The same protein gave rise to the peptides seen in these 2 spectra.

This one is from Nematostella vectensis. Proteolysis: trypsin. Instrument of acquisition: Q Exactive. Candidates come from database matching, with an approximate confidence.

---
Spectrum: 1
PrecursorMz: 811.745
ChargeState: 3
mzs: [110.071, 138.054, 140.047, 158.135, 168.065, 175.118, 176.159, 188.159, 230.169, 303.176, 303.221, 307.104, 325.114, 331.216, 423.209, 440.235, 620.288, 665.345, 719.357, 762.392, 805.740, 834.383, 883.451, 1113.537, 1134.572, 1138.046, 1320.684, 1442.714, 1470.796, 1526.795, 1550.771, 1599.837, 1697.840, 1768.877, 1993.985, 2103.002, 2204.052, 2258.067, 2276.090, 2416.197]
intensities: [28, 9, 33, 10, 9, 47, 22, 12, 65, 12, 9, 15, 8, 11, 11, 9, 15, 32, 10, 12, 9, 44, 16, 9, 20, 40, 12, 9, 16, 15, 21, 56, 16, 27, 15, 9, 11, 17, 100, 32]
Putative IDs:
1. [TMT6plex]-TC[Carbamidomethyl]EVDEK[TMT6plex]TEFAPQHQR, 99%
Matched peaks: 110.071: H immonium, 175.118: y1, 230.169: cleaved tag, 303.176: y2, 303.221: a1, 331.216: b1, 423.209: y3-NH3, 440.235: y3, 620.288: b3, 665.345: y5, 719.357: b4, 805.740: p-H2O^3, 834.383: b5, 883.451: y7, 1113.537: y9, 1320.684: b7, 1470.796: y10, 1550.771: b9, 1599.837: y11, 1697.840: b10, 1768.877: b11, 1993.985: b13, 2103.002: y15

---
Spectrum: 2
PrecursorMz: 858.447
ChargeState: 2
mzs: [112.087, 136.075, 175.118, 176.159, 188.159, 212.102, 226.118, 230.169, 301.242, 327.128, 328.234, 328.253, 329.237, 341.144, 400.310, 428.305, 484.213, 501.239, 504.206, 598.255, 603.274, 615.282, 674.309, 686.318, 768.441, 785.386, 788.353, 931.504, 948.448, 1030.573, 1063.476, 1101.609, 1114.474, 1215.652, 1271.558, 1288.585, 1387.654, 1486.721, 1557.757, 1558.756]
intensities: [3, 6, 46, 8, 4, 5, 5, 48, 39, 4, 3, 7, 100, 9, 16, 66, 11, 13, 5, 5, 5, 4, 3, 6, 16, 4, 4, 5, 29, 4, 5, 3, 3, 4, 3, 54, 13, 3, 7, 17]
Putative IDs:
1. [TMT6plex]-VVPQDYVANPNDR, 99%
Matched peaks: 112.087: R-NH3 immonium, 136.075: Y immonium, 175.118: y1, 212.102: internal NP, 226.118: internal PQ, 230.169: cleaved tag, 301.242: a1, 327.128: internal PND, 329.237: b1, 341.144: internal PQD, 400.310: a2, 428.305: b2, 484.213: y4-NH3, 501.239: y4, 504.206: internal PQDY, 598.255: y5-NH3, 603.274: internal PQDYV, 615.282: y5, 674.309: internal PQDYVA, 686.318: y6, 768.441: b5, 785.386: y7, 931.504: b6, 948.448: y8, 1030.573: b7, 1063.476: y9, 1101.609: b8, 1215.652: b9, 1271.558: y11-NH3, 1288.585: y11, 1387.654: y12

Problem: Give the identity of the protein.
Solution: Uncharacterized protein (NEMVEDRAFT_v1g243450, A7S7W7).

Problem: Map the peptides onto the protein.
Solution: VVPQDYVANPNDR (93-105), TCEVDEKTEFAPQHQR (482-497).

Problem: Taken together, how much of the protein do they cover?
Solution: Coverage by residue: 29 of 678 (4%).